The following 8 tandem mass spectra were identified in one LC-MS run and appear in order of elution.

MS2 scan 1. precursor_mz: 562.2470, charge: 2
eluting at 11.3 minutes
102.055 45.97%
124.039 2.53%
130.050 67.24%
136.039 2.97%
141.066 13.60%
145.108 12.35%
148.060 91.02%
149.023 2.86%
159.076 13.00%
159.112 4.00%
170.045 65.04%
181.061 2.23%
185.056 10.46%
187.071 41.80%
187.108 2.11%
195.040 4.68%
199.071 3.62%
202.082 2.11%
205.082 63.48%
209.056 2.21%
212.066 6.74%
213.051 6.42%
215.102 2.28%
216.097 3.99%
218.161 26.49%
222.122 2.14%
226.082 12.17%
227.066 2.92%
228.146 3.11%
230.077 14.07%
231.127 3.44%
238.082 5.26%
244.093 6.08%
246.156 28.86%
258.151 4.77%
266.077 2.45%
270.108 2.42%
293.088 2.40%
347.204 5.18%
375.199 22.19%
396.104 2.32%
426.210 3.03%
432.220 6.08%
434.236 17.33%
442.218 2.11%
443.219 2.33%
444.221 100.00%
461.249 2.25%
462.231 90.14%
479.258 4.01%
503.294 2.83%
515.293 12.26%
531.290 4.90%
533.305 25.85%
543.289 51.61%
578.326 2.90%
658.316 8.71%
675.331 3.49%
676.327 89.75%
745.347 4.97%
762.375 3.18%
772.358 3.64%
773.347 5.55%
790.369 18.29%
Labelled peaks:
148.06 → y1
205.08 → y2
246.16 → b1
375.20 → b2
462.23 → b3
676.33 → b5
790.37 → b6
130.05 → y1-H2O
187.07 → y2-H2O
444.22 → b3-H2O
543.29 → b4-H2O
658.32 → b5-H2O
772.36 → b6-H2O
773.35 → b6-NH3
218.16 → a1
347.20 → a2
434.24 → a3
762.38 → a6
159.11 → int(SV-CO)
187.11 → int(SV)
202.08 → int(DN-CO)
215.10 → int(VD)
216.10 → int(NE-CO)
226.08 → int(NE-H2O)
230.08 → int(DN)
244.09 → int(NE)
102.06 → Imm-E
145.11 → cleaved tag
Putative IDs:
1) (+144.10)-TESVDNEGE (confident)

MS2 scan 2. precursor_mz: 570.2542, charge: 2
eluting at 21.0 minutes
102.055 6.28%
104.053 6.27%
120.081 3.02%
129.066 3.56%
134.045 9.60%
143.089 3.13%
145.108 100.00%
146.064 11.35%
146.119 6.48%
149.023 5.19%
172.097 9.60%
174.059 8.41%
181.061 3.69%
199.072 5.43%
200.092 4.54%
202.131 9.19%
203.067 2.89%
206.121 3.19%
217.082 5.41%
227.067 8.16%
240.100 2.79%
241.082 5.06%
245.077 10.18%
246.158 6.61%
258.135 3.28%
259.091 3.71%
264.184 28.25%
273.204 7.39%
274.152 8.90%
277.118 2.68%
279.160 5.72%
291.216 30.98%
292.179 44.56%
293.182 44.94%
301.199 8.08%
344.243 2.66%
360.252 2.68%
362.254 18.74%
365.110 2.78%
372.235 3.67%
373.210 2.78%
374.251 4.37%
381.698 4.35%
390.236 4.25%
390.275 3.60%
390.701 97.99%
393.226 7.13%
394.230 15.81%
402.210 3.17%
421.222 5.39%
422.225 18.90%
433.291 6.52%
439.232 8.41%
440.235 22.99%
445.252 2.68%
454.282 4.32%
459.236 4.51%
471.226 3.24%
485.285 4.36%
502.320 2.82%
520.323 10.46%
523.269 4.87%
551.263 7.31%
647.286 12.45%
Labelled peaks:
291.22 → y1
362.25 → y2
433.29 → y3
520.32 → y4
174.06 → b1
273.20 → y1-H2O
344.24 → y2-H2O
146.06 → a1
102.06 → Imm-E
104.05 → Imm-M
Putative IDs:
1) (+42.01)-MEDSDSAAK(+144.10) (fairly confident)

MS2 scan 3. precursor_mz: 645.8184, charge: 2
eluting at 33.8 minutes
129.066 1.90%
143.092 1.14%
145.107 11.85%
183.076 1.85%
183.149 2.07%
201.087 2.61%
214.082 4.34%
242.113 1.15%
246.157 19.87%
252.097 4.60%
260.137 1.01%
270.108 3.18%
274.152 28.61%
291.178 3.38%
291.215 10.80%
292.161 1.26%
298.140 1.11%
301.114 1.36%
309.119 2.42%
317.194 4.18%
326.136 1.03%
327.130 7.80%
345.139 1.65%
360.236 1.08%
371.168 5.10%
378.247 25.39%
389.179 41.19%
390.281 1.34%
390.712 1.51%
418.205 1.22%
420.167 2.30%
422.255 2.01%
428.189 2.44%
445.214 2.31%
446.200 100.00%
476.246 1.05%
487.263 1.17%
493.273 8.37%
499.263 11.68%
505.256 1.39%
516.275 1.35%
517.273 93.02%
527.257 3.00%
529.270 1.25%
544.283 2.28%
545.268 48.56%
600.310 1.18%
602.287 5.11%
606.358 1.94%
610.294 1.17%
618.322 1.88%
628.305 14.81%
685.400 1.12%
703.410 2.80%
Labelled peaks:
291.22 → y1
378.25 → y2
493.27 → y3
606.36 → y4
703.41 → y5
201.09 → b2
345.14 → b4
360.24 → y2-H2O
476.25 → y3-NH3
685.40 → y5-H2O
183.08 → b2-H2O
270.11 → b3-H2O
327.13 → b4-H2O
145.11 → cleaved tag
Putative IDs:
1) (+42.01)-ASSGAGDPLDSK(+144.10) (fairly confident)

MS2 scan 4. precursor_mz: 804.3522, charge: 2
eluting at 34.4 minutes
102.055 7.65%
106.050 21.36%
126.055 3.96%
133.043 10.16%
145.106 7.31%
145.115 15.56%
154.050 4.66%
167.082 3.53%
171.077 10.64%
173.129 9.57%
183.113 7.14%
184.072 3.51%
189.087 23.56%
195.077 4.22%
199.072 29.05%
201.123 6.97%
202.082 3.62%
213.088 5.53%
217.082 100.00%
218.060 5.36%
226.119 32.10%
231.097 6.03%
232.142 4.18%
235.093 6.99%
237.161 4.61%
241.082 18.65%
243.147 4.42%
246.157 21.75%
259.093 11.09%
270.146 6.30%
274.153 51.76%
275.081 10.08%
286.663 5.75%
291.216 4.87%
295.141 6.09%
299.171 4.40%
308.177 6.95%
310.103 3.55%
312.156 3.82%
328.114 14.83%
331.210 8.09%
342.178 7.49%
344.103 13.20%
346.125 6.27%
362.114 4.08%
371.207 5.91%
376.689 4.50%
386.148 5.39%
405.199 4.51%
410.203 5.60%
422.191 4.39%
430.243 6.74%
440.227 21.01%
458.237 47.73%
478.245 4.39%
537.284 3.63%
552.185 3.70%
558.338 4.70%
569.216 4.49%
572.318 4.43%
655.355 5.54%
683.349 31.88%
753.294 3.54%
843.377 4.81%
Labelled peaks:
106.05 → y1
235.09 → y2
274.15 → b1
371.21 → b2
458.24 → b3
683.35 → b5
843.38 → b6
217.08 → y2-H2O
346.13 → y3-H2O
440.23 → b3-H2O
537.28 → b4-H2O
246.16 → a1
430.24 → a3
655.36 → a5
173.13 → int(SL-CO)
183.11 → int(SL-H2O)
184.07 → int(GGS-H2O)
201.12 → int(SL)
202.08 → int(GGS)
218.06 → int(C(+57.02)G)
226.12 → int(PQ)
231.10 → int(EE-CO)
241.08 → int(EE-H2O)
259.09 → int(EE)
275.08 → int(C(+57.02)GG)
362.11 → int(C(+57.02)GGS)
386.15 → int(PQC(+57.02))
410.20 → int(PSPQ)
102.06 → Imm-E
133.04 → Imm-C(cam)
Putative IDs:
1) (+144.10)-EPSPQC(+57.02)GGSLSEES (confident)

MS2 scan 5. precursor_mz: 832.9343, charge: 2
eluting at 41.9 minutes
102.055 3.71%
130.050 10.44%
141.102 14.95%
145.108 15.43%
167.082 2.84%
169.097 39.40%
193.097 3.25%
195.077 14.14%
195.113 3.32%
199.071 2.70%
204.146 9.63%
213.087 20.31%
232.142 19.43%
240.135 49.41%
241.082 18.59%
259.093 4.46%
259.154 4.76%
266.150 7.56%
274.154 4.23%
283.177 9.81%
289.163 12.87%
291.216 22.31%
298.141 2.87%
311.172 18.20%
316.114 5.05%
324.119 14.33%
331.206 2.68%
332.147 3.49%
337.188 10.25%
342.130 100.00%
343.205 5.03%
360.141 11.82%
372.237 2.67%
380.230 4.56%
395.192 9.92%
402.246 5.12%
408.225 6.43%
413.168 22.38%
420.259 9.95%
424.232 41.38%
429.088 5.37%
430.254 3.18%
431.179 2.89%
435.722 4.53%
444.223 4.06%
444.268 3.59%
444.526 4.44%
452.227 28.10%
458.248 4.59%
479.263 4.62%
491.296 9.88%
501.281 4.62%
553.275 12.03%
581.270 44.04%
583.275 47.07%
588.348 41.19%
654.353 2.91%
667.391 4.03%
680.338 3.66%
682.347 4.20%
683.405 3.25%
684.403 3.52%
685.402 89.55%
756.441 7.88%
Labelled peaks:
291.22 → y1
420.26 → y2
491.30 → y3
588.35 → y4
685.40 → y5
756.44 → y6
130.05 → b1
259.09 → b2
360.14 → b3
431.18 → b4
402.25 → y2-H2O
667.39 → y5-H2O
241.08 → b2-H2O
342.13 → b3-H2O
413.17 → b4-H2O
102.06 → a1
332.15 → a3
141.10 → int(AP-CO)
169.10 → int(AP)
195.11 → int(PP)
240.14 → int(APA)
266.15 → int(APP)
298.14 → int(PAE)
311.17 → int(APAA)
337.19 → int(PAAP)
395.19 → int(PPAE)
408.23 → int(PAAPA)
479.26 → int(PAAPAA)
Putative IDs:
1) (+42.01)-SETAPAAPAAAPPAEK(+144.10) (confident)

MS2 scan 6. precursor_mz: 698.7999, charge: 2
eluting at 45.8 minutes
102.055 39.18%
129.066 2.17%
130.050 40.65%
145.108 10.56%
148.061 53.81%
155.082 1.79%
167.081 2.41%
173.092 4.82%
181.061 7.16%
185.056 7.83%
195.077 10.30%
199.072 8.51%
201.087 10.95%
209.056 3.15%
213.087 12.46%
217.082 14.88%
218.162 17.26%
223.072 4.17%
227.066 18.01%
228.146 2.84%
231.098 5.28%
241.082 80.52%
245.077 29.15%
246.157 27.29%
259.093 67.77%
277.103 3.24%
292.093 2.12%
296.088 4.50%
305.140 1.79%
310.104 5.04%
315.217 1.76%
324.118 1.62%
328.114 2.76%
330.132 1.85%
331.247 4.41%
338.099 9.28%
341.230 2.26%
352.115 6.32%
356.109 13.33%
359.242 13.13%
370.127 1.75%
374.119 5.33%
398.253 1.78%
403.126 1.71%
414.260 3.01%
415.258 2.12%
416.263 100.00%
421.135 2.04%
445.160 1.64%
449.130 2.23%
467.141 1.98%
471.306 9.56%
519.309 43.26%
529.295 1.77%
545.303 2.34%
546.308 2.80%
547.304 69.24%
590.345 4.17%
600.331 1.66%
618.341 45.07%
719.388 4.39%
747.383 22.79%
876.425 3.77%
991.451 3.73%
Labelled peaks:
148.06 → y1
277.10 → y2
246.16 → b1
359.24 → b2
416.26 → b3
547.30 → b4
618.34 → b5
747.38 → b6
876.43 → b7
991.45 → b8
130.05 → y1-H2O
259.09 → y2-H2O
341.23 → b2-H2O
398.25 → b3-H2O
529.30 → b4-H2O
600.33 → b5-H2O
218.16 → a1
331.25 → a2
519.31 → a4
590.35 → a5
719.39 → a6
173.09 → int(AE-CO)
201.09 → int(AE)
217.08 → int(ED-CO)
227.07 → int(ED-H2O)
245.08 → int(ED)
330.13 → int(AEE)
356.11 → int(EED-H2O)
374.12 → int(EED)
445.16 → int(AEED)
102.06 → Imm-E
145.11 → cleaved tag
Putative IDs:
1) (+144.10)-TLGMAEEDEEE (confident)

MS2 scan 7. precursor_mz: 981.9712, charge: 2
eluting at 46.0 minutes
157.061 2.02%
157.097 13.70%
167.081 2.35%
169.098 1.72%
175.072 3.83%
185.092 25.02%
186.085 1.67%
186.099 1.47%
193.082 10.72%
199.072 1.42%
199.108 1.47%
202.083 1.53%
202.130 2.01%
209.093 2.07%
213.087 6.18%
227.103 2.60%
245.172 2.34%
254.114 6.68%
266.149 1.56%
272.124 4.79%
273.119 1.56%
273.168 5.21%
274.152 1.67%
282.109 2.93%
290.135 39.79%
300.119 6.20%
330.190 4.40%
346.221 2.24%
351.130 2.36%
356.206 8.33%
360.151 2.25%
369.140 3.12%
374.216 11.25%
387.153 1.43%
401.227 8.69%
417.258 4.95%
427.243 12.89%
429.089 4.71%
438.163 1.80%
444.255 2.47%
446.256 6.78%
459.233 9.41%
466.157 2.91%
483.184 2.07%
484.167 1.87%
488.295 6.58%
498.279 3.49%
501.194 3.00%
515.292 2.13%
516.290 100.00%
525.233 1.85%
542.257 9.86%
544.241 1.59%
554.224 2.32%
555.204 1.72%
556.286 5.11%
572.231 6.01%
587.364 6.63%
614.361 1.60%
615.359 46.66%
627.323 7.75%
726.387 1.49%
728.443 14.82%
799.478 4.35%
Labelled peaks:
193.08 → y2
290.14 → y3
202.13 → b1
273.17 → b2
374.22 → b3
516.29 → b5
615.36 → b6
728.44 → b7
799.48 → b8
175.07 → y2-H2O
272.12 → y3-H2O
356.21 → b3-H2O
427.24 → b4-H2O
498.28 → b5-H2O
245.17 → a2
346.22 → a3
488.30 → a5
587.36 → a6
157.10 → int(PS-CO)
167.08 → int(PS-H2O)
169.10 → int(AP)
185.09 → int(PS)
186.09 → int(NA)
199.11 → int(EP-CO)
202.08 → int(SN)
209.09 → int(EP-H2O)
213.09 → int(PD)
227.10 → int(EP)
273.12 → int(SNA)
282.11 → int(PDS-H2O)
300.12 → int(PDS)
360.15 → int(SSNA)
387.15 → int(PDSS)
501.19 → int(PDSSN)
572.23 → int(PDSSNA)
Putative IDs:
1) (+144.10)-GATAAVLAPDSSNASSEPSS (fairly confident)

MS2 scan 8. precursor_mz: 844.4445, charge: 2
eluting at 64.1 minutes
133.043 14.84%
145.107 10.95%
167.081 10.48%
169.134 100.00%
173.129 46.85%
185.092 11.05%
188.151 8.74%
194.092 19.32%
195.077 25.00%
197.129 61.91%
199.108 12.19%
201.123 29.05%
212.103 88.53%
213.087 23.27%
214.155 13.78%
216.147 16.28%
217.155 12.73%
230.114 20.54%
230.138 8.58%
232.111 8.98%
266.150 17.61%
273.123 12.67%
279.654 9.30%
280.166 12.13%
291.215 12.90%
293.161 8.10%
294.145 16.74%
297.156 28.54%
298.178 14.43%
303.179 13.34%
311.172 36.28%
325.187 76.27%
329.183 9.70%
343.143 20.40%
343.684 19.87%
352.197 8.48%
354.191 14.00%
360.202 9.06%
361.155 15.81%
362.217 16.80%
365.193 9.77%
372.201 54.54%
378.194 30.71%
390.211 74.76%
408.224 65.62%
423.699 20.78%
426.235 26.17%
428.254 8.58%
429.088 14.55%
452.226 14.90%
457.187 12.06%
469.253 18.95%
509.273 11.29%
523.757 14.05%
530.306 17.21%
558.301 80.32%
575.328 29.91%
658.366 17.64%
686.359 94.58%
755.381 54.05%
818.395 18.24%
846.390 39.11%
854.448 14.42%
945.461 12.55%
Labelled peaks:
217.16 → y2
216.15 → b1
303.18 → b2
390.21 → b3
558.30 → b5
686.36 → b6
846.39 → b7
945.46 → b8
428.25 → y4-H2O
372.20 → b3-H2O
469.25 → b4-H2O
188.15 → a1
362.22 → a3
530.31 → a5
658.37 → a6
818.40 → a7
280.17 → int(VTP-H2O)
297.16 → int(PAQ)
298.18 → int(VTP)
311.17 → int(VQT-H2O)
325.19 → int(PVQ)
329.18 → int(VQT)
343.14 → int(C(+57.02)VT-H2O)
361.16 → int(C(+57.02)VT)
426.24 → int(TPVQ)
457.19 → int(PAQC(+57.02))
133.04 → Imm-C(cam)
Putative IDs:
1) (+144.10)-ASSPAQC(+57.02)VTPVQTVV (confident)

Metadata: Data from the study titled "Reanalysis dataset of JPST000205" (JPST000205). This one is from Homo sapiens. Quantitative proteomics comparing a metastatic clone of the colorectal cancer cell line HCT116 with its non-metastatic parent clone. Samples were iTRAQ 4-plex labelled (metastatic: 116/117. Sample conditions: strain: HCT116; material: cells; health: colorectal cancer; itraq mix: metastatic clone (116, 117) vs non-metastatic parent clone (114, 115). Digest: trypsin. Run on LTQ Orbitrap Velos.